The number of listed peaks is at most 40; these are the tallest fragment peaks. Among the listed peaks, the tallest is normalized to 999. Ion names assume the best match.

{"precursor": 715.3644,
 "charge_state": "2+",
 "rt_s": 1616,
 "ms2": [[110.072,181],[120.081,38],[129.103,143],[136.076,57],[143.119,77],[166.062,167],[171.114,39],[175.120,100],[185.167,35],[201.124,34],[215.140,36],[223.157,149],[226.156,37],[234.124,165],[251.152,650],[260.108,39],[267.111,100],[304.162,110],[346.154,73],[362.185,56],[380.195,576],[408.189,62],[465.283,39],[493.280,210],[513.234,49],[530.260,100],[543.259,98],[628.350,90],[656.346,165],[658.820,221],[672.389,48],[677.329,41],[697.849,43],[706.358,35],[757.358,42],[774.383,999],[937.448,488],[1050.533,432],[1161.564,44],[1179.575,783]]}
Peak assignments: 175.120 y1 +R, 304.162 y2 +E, 530.260 y4 +PE, 677.329 y5 +F, 774.383 y6 +P, 937.448 y7 +Y, 1050.533 y8 +L, 1179.575 y9 +E, 658.820 y10^2 +H, 251.152 b2 +LH, 380.195 b3 +E, 493.280 b4 +L, 656.346 b5 +Y, 513.234 y4-NH3, 757.358 y6-NH3, 1161.564 y9-H2O, 362.185 b3-H2O, 223.157 a2, 465.283 a4, 628.350 a5, 706.358 precursor-H2O^2, 267.111 HE internal, 543.259 HELY internal, 110.072 immonium H, 120.081 immonium F, 136.076 immonium Y
Sequence: LHELYPFPEER, probability 0.99
Mods: none
Formula: C67H96N16O19
Calculated mass: 1428.7038 Da
Precursor error: +7.3 ppm
Cleavages seen: 9 of 10
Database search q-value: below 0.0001
Observed mass: 1428.714 Da
Residues whose order the peaks leave open: P8-E9

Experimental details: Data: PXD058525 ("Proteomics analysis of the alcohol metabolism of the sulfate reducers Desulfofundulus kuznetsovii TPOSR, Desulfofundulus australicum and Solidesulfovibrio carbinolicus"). Recorded for this sample: material: cells; genotype: wild type; treatment: electron donor: methanol; dose: 20 mM; medium: sulfate basal medium with cobalt and vitamin B12; time: mid-exponential phase. The protein sample was treated with trypsin for digestion. Setup: Orbitrap Exploris 480, HCD.